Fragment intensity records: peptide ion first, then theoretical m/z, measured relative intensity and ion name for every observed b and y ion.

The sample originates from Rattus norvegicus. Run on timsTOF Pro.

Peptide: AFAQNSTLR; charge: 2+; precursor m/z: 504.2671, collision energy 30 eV
> 219.113=7 <b(2)>
> 290.150=13 <b(3)>
> 418.208=15 <b(4)>
> 590.326=89 <y(5)>
> 718.384=100 <y(6)>
> 720.331=8 <b(7)>
> 789.421=99 <y(7)>
> 936.490=6 <y(8)>

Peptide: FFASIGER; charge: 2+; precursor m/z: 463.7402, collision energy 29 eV
> 295.144=44 <b(2)>
> 361.183=10 <y(3)>
> 453.213=20 <b(4)>
> 474.267=33 <y(4)>
> 561.299=52 <y(5)>
> 566.297=10 <b(5)>
> 632.336=100 <y(6)>
> 779.405=27 <y(7)>

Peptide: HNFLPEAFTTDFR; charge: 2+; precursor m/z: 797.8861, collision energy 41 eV
> 399.178=100 <b(3)>
> 512.262=55 <b(4)>
> 538.262=62 <y(4)>
> 639.310=60 <y(5)>
> 857.415=74 <y(7)>
> 1083.510=49 <y(9)>
> 1196.595=70 <y(10)>
> 1273.585=25 <b(11)>

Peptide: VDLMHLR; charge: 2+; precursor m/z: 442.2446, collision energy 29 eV
> 215.103=42 <b(2)>
> 288.203=32 <y(2)>
> 328.187=38 <b(3)>
> 425.262=22 <y(3)>
> 556.302=74 <y(4)>
> 669.386=100 <y(5)>
> 784.413=83 <y(6)>

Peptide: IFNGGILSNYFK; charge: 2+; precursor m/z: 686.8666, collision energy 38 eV
> 261.160=28 <b(2)>
> 294.181=35 <y(2)>
> 375.203=49 <b(3)>
> 457.245=26 <y(3)>
> 489.246=73 <b(5)>
> 571.287=18 <y(4)>
> 602.330=13 <b(6)>
> 658.320=57 <y(5)>
> 771.404=53 <y(6)>
> 802.446=40 <b(8)>
> 884.488=100 <y(7)>

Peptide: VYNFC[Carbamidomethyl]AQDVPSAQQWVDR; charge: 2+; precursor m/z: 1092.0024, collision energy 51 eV
> 524.250=44 <b(4)>
> 684.281=50 <b(5)>
> 703.352=49 <y(5)>
> 831.411=80 <y(6)>
> 883.377=47 <b(7)>
> 998.404=100 <b(8)>
> 1086.533=46 <y(9)>
> 1097.472=19 <b(9)>
> 1185.601=73 <y(10)>